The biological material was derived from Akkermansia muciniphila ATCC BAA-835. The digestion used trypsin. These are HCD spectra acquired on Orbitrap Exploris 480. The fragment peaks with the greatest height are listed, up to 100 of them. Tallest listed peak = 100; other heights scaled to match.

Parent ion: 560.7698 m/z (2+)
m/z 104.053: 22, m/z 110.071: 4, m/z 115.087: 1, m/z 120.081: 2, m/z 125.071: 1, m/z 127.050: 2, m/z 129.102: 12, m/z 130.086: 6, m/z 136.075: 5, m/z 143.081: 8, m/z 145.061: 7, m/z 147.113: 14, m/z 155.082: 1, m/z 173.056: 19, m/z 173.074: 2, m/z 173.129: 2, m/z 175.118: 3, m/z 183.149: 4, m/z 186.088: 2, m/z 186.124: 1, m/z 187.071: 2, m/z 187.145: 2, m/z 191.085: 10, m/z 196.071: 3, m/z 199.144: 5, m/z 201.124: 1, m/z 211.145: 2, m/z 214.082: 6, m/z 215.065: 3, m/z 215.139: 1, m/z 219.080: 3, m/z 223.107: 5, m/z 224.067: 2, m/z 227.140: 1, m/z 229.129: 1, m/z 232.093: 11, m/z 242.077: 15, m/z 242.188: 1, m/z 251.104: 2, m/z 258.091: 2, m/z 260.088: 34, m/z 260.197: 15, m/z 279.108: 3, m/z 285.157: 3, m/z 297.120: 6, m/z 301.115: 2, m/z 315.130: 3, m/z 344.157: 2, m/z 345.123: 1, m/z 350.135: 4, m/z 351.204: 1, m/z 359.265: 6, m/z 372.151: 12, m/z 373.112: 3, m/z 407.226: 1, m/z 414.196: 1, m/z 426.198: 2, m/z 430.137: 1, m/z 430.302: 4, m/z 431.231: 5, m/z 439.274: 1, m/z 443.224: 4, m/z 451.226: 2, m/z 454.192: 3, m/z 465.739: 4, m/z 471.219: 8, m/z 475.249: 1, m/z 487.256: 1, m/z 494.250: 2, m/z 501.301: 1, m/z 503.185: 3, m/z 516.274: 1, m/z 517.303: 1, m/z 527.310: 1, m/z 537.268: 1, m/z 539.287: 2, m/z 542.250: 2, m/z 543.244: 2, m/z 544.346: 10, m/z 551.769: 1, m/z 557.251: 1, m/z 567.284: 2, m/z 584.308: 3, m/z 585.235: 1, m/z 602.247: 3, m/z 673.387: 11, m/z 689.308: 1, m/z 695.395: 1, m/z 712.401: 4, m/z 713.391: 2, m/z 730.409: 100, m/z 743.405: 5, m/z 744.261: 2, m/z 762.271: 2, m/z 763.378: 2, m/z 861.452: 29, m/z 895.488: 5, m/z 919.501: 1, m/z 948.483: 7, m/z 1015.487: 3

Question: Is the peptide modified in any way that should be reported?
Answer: No.

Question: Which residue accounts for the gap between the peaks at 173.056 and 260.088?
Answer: The separation is 87.032, consistent with serine (S) at residue mass 87.032.

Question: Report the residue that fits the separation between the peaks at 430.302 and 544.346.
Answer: Subtraction gives 114.044, which matches the residue mass of asparagine (N) (114.043).

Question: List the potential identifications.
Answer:
  DGSMGENAVLK (0.99)

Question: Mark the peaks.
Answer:
104.053	Imm-M
129.102	y1-H2O
130.086	y1-NH3
145.061	a2
147.113	y1
173.056	b2
186.088	int. NA
187.071	int. GE
191.085	int. SM-CO
219.080	int. SM
232.093	a3
242.077	b3-H2O
242.188	y2-H2O
260.088	b3
260.197	y2
285.157	int. NAV
297.120	int. ENA-H2O
301.115	int. GEN
315.130	int. ENA
359.265	y3
372.151	int. GENA
414.196	int. ENAV
430.137	b5-H2O
430.302	y4
431.231	y8^2
465.739	y9-H2O^2
494.250	y10-H2O^2
544.346	y5
551.769	parent-H2O^2
673.387	y6
712.401	y7-H2O
730.409	y7
744.261	b8-H2O
762.271	b8
861.452	y8
948.483	y9

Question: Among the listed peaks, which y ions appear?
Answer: y1, y2, y3, y4, y5, y6, y7, y8 and y9.